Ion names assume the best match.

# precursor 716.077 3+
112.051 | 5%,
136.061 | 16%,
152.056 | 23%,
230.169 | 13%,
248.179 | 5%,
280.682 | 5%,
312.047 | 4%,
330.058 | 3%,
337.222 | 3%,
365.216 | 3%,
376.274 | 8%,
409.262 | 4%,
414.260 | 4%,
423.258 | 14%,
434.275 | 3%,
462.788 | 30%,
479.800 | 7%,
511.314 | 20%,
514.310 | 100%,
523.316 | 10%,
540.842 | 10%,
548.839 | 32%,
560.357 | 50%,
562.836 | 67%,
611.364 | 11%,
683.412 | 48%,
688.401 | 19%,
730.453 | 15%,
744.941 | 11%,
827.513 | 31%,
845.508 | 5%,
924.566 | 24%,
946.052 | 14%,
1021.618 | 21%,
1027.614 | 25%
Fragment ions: 230.169: whole tag; 280.682: y3(2+); 337.222: y4(2+); 365.216: internal PPGL; 376.274: y1; 414.260: y6(2+); 423.258: b3(2+); 462.788: y7(2+); 479.800: b4(2+); 511.314: y8(2+); 514.310: b5-H3PO4(2+); 560.357: y3; 562.836: b6-H3PO4(2+); 611.364: b7-H3PO4(2+); 683.412: p-H3PO4(3+); 688.401: b9-H3PO4(2+); 744.941: b10-H3PO4(2+); 827.513: y6; 845.508: b3; 924.566: y7; 1021.618: y8; 1027.614: b5-H3PO4
Plausible peptides: {"(+229.16)-EK(+229.16)ELS(+79.97)PPPGLPSK(+229.16)": "confident, 99%"}
PTMs: a TMT 6/10/11-plex tag on the N-terminus, a TMT 6/10/11-plex tag on K2, phosphorylation on S5 and a TMT 6/10/11-plex tag on K13; Explained intensity: 78%; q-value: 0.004; Protein match: Kinesin-like protein KIF21A (KIF21A, Q7Z4S6); Species: Homo sapiens; Residues whose order the peaks leave open: E1-E3, P8-G9, P11-S12

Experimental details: In terms of species, the sample is from Homo sapiens. Recorded for this sample: strain: NCI-H1155; material: cells; health: lung cancer cell line; dose: 1 µM; time: 3 h; extract: IMAC phosphopeptide enrichment; tmt channels: DMSO vehicle, foretinib, cabozantinib (duplicates each). For digestion, trypsin was used. For these measurements the instrument was Q Exactive.